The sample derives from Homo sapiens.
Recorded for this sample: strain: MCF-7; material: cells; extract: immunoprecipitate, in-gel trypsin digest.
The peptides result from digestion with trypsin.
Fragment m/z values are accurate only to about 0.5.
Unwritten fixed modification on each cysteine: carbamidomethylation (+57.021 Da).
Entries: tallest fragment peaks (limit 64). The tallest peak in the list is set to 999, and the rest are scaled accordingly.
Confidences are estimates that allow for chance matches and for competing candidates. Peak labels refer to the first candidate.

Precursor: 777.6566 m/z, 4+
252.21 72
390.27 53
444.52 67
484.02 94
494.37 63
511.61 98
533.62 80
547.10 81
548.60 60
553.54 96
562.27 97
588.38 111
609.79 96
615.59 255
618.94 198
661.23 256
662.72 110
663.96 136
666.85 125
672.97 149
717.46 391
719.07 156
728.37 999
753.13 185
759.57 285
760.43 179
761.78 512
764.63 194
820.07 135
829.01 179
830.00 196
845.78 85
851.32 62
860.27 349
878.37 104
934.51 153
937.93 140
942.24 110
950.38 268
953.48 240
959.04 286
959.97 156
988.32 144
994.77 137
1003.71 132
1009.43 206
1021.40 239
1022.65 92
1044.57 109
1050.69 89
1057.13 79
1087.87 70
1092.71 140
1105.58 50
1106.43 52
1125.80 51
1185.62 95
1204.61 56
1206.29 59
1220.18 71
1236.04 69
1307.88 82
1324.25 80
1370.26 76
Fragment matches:
| m/z | ion |
|---|---|
| 547.10 | y10^2 or y16-18^3 |
| 562.27 | b10^2 |
| 618.94 | b11^2 or y18-18^3 |
| 662.72 | y19^3 or b12^2 |
| 672.97 | b19^3 |
| 717.46 | b13-18^2 |
| 728.37 | y6-18 |
| 829.01 | y16^2 |
| 851.32 | b16-18^2 |
| 860.27 | b16^2 |
| 934.51 | y8 |
| 959.04 | b18^2 or b27^3 |
| 1021.40 | y9 |
| 1044.57 | b20^2 |
| 1087.87 | b21^2 |
| 1092.71 | y10 |
| 1105.58 | b10-18 |
Rank 1: QDDRPPLTSLLSKPAVPTVASSTDM(+15.99)LHSK, probability 90%
Mods: oxidation on M25
Explained intensity: 37%
Bonds covered: 6 of 28
Protein: Cytoskeleton-associated protein 5 (CKAP5, Q14008)
Location: 1953-1981
Precursor neutral mass: 3106.597 Da